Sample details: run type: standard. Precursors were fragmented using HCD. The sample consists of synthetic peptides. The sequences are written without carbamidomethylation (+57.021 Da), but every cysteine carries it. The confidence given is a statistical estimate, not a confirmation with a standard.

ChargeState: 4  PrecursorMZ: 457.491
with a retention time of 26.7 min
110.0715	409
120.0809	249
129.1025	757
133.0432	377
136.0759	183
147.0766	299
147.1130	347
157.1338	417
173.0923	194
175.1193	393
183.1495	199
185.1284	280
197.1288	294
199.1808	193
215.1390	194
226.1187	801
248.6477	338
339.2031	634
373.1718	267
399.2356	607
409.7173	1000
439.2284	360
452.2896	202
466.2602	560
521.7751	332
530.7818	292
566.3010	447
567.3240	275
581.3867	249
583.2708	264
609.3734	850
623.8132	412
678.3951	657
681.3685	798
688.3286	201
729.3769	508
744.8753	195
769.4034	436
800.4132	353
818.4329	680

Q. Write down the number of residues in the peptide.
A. The peptide is 15 residues long.

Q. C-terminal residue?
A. It is arginine (R).

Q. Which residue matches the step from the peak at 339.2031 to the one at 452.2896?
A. The gap is 113.0865, which matches leucine or isoleucine (L/I), residue mass 113.0841.

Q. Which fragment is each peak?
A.
175.12  y1
439.23  y3
567.32  y4
681.37  y5
818.43  y6
409.72  y6^2
466.26  y7^2
530.78  y8^2
566.30  y9^2
623.81  y10^2
688.33  y11^2
744.88  y12^2
339.20  b3
452.29  b4
800.41  y6-H2O
521.78  y8-H2O^2
183.15  a2
226.12  PQ internal
583.27  PQIED internal
110.07  immonium H
136.08  immonium Y

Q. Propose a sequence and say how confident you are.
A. IPQIEDAEIHNKTYR, probability 0.99

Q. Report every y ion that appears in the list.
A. y1, y3, y4, y5, y6, y7, y8, y9, y10, y11 and y12.

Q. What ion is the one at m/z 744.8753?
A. m/z 744.8753: y12^2, the last 12 residues (IEDAEIHNKTYR), charge 2+.